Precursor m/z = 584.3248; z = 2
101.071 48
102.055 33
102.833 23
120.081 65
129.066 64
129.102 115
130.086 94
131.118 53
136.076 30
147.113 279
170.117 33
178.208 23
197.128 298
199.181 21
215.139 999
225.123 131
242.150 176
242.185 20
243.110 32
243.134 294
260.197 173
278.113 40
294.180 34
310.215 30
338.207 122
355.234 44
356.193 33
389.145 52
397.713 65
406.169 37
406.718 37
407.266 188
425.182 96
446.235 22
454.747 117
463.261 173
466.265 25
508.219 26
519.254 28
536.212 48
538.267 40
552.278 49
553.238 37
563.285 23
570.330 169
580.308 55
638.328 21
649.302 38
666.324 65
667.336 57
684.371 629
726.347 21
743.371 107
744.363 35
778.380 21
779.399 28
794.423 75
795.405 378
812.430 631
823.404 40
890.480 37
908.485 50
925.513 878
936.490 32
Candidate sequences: {"EILQNYFLK": "99%"}
Molecular formula: C56H86N12O15; Calculated monoisotopic mass: 1166.6336 Da; Matched intensity: 83%; Precursor neutral mass: 1166.635 Da
Assignments:
y1+	147.113
y2+	260.197
y3+	407.266
y4+	570.330
y5+	684.371
y6+	812.430
y6++	406.718
y7+	925.513
y7++	463.261
b2+	243.134
y1-H2O+	129.102
y1-NH3+	130.086
y2-H2O+	242.185
y6-NH3+	795.405
y7-NH3++	454.747
b2-H2O+	225.123
b3-H2O+	338.207
b4-H2O+	466.265
b5-H2O+	580.308
b6-H2O+	743.371
b6-NH3+	744.363
a1+	102.055
a2+	215.139
internal-LQ	242.150
internal-QN	243.110
internal-NY	278.113
internal-ILQ	355.234
internal-LQN	356.193
internal-QNY	406.169
internal-NYF	425.182
internal-LQNY	519.254
internal-NYFL	538.267
internal-QNYF	553.238
Q immonium	101.071
F immonium	120.081
Y immonium	136.076

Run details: Recorded for this sample: run type: standard; material: synthetic tryptic peptide pool. The spectra come from Orbitrap Fusion ETD, and fragmentation was by HCD. The peptides are synthetic standards.